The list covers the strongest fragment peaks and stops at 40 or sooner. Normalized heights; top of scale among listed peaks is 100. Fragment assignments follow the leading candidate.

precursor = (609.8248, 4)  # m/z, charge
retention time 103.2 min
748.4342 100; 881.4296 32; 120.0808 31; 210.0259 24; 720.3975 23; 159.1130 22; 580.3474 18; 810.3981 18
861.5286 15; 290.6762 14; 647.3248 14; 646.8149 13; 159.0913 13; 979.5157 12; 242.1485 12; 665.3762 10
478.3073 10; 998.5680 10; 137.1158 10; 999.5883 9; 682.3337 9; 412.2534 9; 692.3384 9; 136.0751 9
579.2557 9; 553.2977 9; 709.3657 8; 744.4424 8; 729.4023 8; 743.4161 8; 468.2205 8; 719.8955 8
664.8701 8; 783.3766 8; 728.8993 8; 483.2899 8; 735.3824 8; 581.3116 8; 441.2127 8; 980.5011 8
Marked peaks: y2 = 242.1485 | y6++ = 290.6762 | y4 = 412.2534 | b8++ = 441.2127 | y5 = 483.2899 | b5 = 553.2977 | y6 = 580.3474 | y14++ = 664.8701 | y14++ M+1 = 665.3762 | b6 = 682.3337 | y15-H2O++ = 719.8955 | y15-NH3++ = 720.3975 | y15++ = 728.8993 | y15++ M+1 = 729.4023 | y8 = 748.4342 | b7 = 810.3981 | y9 = 861.5286 | b8 = 881.4296 | b9 = 980.5011 | y10 = 998.5680
Top hit: K[+8.0142]SPTMEQAVQTASAHLPAPAAVGR[+10.0083]
P(correct): 99%
Molecular formula: C91[13C]12H172N26[15N]6O33S; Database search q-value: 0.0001; Taxon: Homo sapiens; Observed mass: 2435.270 Da; Order not fixed by the main ion series: K1-M5, T11-A14, P17-A18, A21-V22, G23-R24

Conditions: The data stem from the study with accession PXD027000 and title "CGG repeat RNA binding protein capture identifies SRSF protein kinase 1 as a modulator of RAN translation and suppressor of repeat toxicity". Sample organism: Homo sapiens. The sample: strain: HEK293T; material: cells; extract: FLAG pull-down of PP7-tagged RNA. Enzyme: trypsin. Instrument: Orbitrap Fusion; fragmentation: HCD.